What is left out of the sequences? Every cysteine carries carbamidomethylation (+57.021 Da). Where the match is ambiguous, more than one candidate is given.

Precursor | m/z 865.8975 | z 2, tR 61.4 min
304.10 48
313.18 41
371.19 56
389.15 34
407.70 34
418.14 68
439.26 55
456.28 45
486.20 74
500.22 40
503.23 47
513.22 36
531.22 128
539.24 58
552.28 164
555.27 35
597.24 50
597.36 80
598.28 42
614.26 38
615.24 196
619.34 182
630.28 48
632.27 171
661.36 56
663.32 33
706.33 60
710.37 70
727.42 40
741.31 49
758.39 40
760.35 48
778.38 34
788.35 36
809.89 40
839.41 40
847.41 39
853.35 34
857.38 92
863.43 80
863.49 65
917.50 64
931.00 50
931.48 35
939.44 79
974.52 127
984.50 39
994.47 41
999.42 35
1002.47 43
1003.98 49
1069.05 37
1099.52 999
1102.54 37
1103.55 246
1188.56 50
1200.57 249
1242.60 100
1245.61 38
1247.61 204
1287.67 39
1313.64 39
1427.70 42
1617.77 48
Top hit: DGMNLTPYEYIVCR
Confidence: 0.99
Mods: only the fixed ones
Elemental formula: C75H115N19O24S2
Precursor mass error: +0.0 ppm
Share of listed intensity explained: 43%
Cleavages seen: 7 of 13
Protein's organism: Arabidopsis thaliana
Fragment assignments:
| m/z | ion |
|---|---|
| 304.10 | b3 |
| 418.14 | b4 |
| 503.23 | a5 |
| 513.22 | b5-18 |
| 531.22 | b5 |
| 614.26 | b6-18 |
| 615.24 | b6-17 |
| 632.27 | b6 |
| 710.37 | y5 |
| 839.41 | y6 |
| 857.38 | prec-17^2 |
| 1002.47 | y7 |
| 1099.52 | y8 |
| 1200.57 | y9 |
| 1313.64 | y10 |
| 1427.70 | y11 |

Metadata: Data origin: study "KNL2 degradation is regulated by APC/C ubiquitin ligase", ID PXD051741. The sample under study is from Arabidopsis thaliana. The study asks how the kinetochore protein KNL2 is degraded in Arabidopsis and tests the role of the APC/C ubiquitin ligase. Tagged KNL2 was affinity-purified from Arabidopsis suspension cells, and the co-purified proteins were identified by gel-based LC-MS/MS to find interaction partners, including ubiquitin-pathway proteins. Sample details: extract: IgG bead affinity purification, in-gel tryptic digest. Proteolysis was carried out with trypsin. The mass spectrometer was maXis.